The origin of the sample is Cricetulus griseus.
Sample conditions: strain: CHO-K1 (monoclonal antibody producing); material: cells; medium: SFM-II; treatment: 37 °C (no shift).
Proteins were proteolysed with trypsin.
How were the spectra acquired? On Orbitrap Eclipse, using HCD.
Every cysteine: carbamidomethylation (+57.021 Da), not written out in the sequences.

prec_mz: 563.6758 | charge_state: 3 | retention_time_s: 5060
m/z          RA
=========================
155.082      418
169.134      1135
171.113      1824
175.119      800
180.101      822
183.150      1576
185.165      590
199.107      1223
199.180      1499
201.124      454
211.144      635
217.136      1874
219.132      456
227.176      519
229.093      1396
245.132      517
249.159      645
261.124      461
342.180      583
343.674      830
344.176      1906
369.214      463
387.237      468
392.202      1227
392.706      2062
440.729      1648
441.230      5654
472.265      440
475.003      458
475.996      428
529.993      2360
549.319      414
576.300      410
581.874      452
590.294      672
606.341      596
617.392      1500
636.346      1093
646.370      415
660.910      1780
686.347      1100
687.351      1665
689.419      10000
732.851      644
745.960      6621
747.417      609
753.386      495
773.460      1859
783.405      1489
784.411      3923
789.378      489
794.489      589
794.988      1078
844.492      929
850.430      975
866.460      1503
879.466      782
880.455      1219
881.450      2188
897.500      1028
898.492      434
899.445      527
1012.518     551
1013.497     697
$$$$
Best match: TPLGSALLRPNPILAR (highly likely)
Modified residues: none | Chemical formula: C76H133N23O20 | Calculated mass: 1688.0097 Da | Error: -2.5 ppm | Intensity explained: 34% | Bonds covered: 7 of 15 | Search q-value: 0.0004 | Measured neutral mass: 1688.006 Da | Stretches of unproven order: L7-A15
Identified fragments: {"171.113": "a2", "175.119": "y1", "199.107": "b2", "369.214": "b4", "529.993": "y15^3+", "581.874": "y10^2+", "617.392": "y11^2+", "660.910": "y12^2+", "689.419": "y13^2+", "745.960": "y14^2+", "794.489": "y15^2+", "794.988": "y15^2+ M+1"}